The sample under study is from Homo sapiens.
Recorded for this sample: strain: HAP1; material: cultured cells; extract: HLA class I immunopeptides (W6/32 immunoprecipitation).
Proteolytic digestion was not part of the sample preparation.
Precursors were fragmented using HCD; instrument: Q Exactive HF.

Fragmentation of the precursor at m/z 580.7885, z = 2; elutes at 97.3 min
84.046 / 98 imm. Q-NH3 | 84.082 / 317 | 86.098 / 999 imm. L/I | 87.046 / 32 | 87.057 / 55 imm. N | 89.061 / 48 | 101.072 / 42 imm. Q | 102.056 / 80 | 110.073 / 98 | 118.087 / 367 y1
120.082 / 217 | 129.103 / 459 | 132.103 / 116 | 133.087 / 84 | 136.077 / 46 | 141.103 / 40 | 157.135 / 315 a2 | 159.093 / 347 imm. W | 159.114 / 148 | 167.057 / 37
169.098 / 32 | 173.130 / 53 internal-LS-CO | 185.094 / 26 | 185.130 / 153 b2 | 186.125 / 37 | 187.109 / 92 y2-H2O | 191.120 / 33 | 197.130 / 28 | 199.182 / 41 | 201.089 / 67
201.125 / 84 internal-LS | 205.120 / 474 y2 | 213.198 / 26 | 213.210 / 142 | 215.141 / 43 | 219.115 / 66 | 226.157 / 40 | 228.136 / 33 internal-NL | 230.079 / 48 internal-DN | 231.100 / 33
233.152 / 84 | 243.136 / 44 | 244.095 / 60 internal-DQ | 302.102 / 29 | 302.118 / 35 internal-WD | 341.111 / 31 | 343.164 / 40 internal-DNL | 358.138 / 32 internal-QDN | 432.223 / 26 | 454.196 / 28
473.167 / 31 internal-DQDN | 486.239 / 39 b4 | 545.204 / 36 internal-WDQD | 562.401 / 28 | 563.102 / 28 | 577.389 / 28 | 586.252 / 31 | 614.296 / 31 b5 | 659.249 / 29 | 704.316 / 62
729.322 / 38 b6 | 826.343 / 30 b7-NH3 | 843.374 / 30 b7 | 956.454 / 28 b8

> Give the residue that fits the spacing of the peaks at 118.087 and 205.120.
The interval measures 87.033 and matches serine (S), residue mass 87.032.

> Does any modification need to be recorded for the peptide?
No modification to report.

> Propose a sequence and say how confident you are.
ALWDQDNLSV (confident)

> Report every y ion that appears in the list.
y1 and y2.